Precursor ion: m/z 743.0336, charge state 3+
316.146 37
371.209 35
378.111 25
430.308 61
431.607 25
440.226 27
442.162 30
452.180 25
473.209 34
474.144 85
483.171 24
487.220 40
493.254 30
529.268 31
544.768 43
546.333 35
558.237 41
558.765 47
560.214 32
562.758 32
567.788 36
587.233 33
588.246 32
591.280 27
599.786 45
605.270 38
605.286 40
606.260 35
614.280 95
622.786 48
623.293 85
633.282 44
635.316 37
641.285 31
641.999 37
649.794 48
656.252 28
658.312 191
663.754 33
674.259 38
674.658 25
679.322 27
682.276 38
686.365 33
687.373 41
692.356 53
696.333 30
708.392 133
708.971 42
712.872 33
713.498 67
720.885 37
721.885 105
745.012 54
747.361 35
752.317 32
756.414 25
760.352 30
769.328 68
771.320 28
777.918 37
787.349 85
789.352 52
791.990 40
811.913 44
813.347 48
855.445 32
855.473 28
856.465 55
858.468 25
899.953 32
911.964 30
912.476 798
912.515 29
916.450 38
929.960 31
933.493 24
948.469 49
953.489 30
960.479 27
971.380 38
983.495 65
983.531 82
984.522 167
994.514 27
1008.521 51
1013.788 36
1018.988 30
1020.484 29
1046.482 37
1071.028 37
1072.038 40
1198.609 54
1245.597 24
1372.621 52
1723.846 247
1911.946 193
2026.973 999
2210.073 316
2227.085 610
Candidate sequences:
  SLDDENLKNSQAGFYDGILK (confidence 0.99)
Formula: C97H151N25O35; Calculated monoisotopic mass: 2226.0804 Da; Explained intensity: 53%; Bond coverage: 12 of 19; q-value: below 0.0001; Protein: TonB-dependent receptor, plug (Fjoh_1438, A5FJZ8); Organism: Flavobacterium johnsoniae; Observed mass: 2226.079 Da; Stretches of unproven order: S1-L2, D4-E5, K8-N9, Y15-D16, G17-K20
Assignments: 316.15 b3, 430.31 y4, 474.14 internal DDEN, 558.77 b10++, 560.21 b5, 614.28 b11-NH3++, 622.79 b11++, 649.79 b12-NH3++, 656.25 b6-H2O, 658.31 b12++, 674.26 b6, 708.39 y6, 720.89 y13++, 760.35 b14++, 769.33 b7-H2O, 787.35 b7, 855.47 y7, 912.48 y8, 983.53 y9, 1198.61 y11, 1372.62 b13, 1911.95 y17, 2026.97 y18, 2227.09 parent

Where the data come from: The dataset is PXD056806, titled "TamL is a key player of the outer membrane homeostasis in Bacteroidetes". The sample under study is from Flavobacterium johnsoniae. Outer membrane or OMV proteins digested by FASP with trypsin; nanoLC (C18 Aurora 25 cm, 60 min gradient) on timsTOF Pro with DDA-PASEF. Conditions of this sample: medium: CYE medium. The peptides result from digestion with trypsin. Which instrument? timsTOF Pro.